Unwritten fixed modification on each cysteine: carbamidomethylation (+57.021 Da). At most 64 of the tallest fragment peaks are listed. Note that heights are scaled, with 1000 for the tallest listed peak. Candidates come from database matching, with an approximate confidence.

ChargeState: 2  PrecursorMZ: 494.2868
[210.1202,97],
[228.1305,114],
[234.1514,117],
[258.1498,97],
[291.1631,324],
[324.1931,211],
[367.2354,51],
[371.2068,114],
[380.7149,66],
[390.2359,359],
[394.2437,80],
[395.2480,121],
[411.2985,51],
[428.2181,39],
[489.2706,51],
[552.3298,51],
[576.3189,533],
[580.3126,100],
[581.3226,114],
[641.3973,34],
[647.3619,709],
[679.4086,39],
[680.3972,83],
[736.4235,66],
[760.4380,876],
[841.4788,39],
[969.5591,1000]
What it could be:
- QVLAWVGSK, 0.99
Modifications: none; Elemental formula: C46H74N12O12; Precursor mass error: +4.2 ppm; Precursor neutral mass: 986.559 Da
Annotation: 760.44 -> y7+ | 647.36 -> y6+ | 576.32 -> y5+ | 390.24 -> y4+ | 291.16 -> y3+ | 324.19 -> b3-NH3+ | 228.13 -> b2+ | 371.21 -> int. LAW | 580.31 -> b5-H2O+ | 210.12 -> b2-H2O+ | 394.24 -> b4-H2O+ | 380.71 -> y7++ | 736.42 -> b7-H2O+ | 841.48 -> y8-H2O+

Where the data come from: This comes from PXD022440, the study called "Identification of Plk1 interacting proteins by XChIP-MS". Taxonomy: Xenopus laevis. The study asks which chromatin-bound and nuclear proteins interact with Polo-like kinase 1 during unperturbed DNA replication in Xenopus egg extracts. Sperm nuclei replicated in extract for 15 or 60 minutes were cross-linked, their chromatin was sheared, and it was immunoprecipitated with anti-Plk1 or pre-immune control serum before shotgun proteomics. Experimental condition: material: chromatin immunoprecipitate from sperm nuclei replicated in egg extract; extract: formaldehyde cross-linked chromatin immunoprecipitation, in-gel tryptic digest. For digestion, trypsin was used. The instrument was TripleTOF 4600.